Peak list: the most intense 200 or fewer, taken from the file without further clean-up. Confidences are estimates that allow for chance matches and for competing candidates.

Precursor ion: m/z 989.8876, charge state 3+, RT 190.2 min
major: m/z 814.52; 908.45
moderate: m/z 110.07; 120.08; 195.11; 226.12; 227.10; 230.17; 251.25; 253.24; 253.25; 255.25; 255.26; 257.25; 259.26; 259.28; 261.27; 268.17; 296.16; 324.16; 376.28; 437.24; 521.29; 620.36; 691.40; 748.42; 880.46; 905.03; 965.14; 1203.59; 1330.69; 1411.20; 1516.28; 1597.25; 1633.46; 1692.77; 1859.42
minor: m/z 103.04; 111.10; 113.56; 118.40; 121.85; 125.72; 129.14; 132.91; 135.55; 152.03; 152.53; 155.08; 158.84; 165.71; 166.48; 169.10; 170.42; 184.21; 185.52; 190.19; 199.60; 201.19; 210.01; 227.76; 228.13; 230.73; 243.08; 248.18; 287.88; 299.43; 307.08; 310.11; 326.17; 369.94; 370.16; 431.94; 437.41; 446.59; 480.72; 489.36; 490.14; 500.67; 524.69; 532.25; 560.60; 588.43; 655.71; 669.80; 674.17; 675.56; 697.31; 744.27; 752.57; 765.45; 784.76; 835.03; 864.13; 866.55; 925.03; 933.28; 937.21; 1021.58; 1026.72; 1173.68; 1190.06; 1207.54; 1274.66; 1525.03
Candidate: [TMT6plex]-GYAVAGC[Carbamidomethyl]PPELMGIGPAVAIPEVLK[TMT6plex] - 90%
Chemical formula: C130[13C]8H225N29[15N]2O36S2 | Calculated mass: 2966.6379 Da | Share of listed intensity explained: 36% | Bonds covered: 9 of 24 | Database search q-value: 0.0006 | Observed mass: 2966.641 Da
Peak labels: 814.52 = y5 | 908.45 = b7 | 880.46 = a7 | 620.36 = b4 | 324.16 = internal PPE | 376.28 = y1 | 268.17 = internal IGP | 521.29 = b3 | 226.12 = internal GPA | 691.40 = b5 | 230.17 = cleaved tag | 437.24 = internal PPEL | 748.42 = b6 | 489.36 = y2 | 129.14 = reporter ion | 588.43 = y3 | 326.17 = internal PEV | 228.13 = internal VAG

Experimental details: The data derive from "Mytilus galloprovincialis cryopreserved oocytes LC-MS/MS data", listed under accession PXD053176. Source species: Mytilus galloprovincialis. Experimental condition: material: oocytes; multiplexed conditions: seawater control, DMSO 1.5 M, ethylene glycol 1.5 M, each cryoprotectant with flash freezing or monitored slow freezing; fraction: 6. Digestion enzyme: trypsin. Recorded on LTQ Orbitrap Elite.